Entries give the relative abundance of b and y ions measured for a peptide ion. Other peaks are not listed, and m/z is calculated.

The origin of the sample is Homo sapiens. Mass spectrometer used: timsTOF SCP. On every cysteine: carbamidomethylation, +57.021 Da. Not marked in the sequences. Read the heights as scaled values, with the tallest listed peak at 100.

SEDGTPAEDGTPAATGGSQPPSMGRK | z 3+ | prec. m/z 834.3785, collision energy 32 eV
332.109 48 b3+
386.710 66 y7++
389.130 48 b4+
490.178 100 b5+
551.277 71 y11++
578.308 34 y5+
587.231 35 b6+
637.320 28 y13++
658.268 29 b7+
721.364 64 y15++
772.413 47 y7+
787.310 32 b8+
800.399 55 y17++
857.912 44 y18++
900.472 43 y8+
922.434 29 y19++
957.952 30 y20++
1006.479 72 y21++
1057.003 62 y22++
1085.513 38 y23++
1101.547 35 y11+
1143.027 49 y24++
1299.534 49 b14+

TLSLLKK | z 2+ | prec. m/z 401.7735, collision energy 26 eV
275.208 22 y2+
388.292 41 y3+
501.376 33 y4+
528.339 28 b5+
588.408 100 y5+
701.492 44 y6+

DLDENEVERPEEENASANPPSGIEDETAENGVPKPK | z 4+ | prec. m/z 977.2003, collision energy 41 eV
344.145 64 b3+
469.313 83 y4+
473.188 71 b4+
716.273 54 b6+
728.315 93 b12++
849.858 16 b14++
885.377 94 b15++
932.968 100 y18++
964.411 93 b17++
989.989 26 y19++
1021.433 55 b18++
1100.485 35 b9+

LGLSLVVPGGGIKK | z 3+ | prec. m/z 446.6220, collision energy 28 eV
328.708 95 y7++
502.335 64 y5+
559.356 72 y6+
583.381 29 b6+
656.409 100 y7+
755.477 88 y8+

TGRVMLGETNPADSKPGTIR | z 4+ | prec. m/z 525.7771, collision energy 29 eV
272.166 8 y5++
288.203 11 y2+
315.178 14 b3+
329.689 8 b6++
336.214 12 y6++
358.200 9 b7++
379.730 2 y7++
389.251 12 y3+
414.246 10 b4+
422.721 11 b8++
437.243 13 y8++
446.272 18 y4+
472.762 10 y9++
473.245 14 b9++
521.288 100 y10++
543.325 75 y5+
545.286 17 b5+
578.309 8 y11++
614.311 5 b12++
628.833 10 y12++
658.370 29 b6+
671.420 14 y6+
693.355 12 y13++
715.341 5 b14++
715.392 9 b7+
721.865 7 y14++
758.452 19 y7+
778.407 11 y15++
779.388 10 b15++
844.435 23 b8+
856.425 4 b17++
873.479 18 y8+
944.516 11 y9+
945.482 2 b9+
963.491 11 b19++
1041.569 7 y10+
1059.525 12 b10+
1155.612 3 y11+

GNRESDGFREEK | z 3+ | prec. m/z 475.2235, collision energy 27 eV
276.155 16 y2+
328.173 47 b3+
383.198 100 y6++
484.228 56 y8++
510.236 61 b9++
544.247 43 b5+
574.758 70 b10++
639.279 48 b11++
659.274 54 b6+
708.367 63 y5+
716.296 37 b7+
765.389 45 y6+

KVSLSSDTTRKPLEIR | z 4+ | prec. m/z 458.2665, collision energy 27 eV
288.203 52 y2+
417.246 67 y3+
506.817 43 y8++
515.319 20 b5+
614.854 55 y10++
627.382 49 y5+
658.370 69 y11++
701.886 76 y12++
758.428 46 y13++
801.944 100 y14++

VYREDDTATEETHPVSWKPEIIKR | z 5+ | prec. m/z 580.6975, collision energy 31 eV
378.242 66 y6++
389.672 44 b6++
416.298 50 y3+
440.196 55 b7++
529.382 17 y4+
548.283 42 b4+
578.846 39 y9++
628.380 4 y10++
658.425 30 y5+
663.310 31 b5+
676.906 74 y11++
745.436 33 y12++
755.477 71 y6+
774.334 27 b13++
778.337 100 b6+
795.959 36 y13++
860.481 20 y14++
872.395 35 b15++
879.384 25 b7+
883.572 19 y7+
925.002 18 y15++
950.421 21 b8+
975.526 27 y16++
1156.684 22 y9+
1176.595 15 y20++
1180.512 27 b10+

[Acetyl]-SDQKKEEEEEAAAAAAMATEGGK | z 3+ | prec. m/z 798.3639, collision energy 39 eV
373.135 29 b3+
491.246 35 y5+
508.730 62 b8++
562.283 29 y6+
573.251 45 b9++
629.325 39 b5+
637.773 63 b10++
673.291 41 b11++
693.324 22 y7+
708.810 27 b12++
744.328 56 b13++
758.368 62 b6+
764.361 4 y8+
779.847 34 b14++
815.366 40 b15++
835.398 52 y9+
850.884 48 b16++
887.411 39 b7+
906.435 32 y10+
916.404 36 b17++
977.472 100 y11+
1002.447 25 b19++
1016.453 10 b8+
1048.509 27 y12+
1119.546 33 y13+

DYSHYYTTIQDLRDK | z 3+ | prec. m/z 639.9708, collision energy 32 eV
323.680 73 y5++
366.130 49 b3+
387.709 76 y6++
418.241 26 y3+
444.251 61 y7++
494.775 67 y8++
503.188 92 b4+
531.325 49 y4+
626.830 31 y10++
646.352 100 y5+
666.252 83 b5+
708.362 49 y11++
774.410 62 y6+
820.407 33 y13++
829.315 48 b6+
886.400 32 b14++
887.495 33 y7+
930.363 32 b7+
1031.411 55 b8+
1089.590 20 y9+
1252.653 25 y10+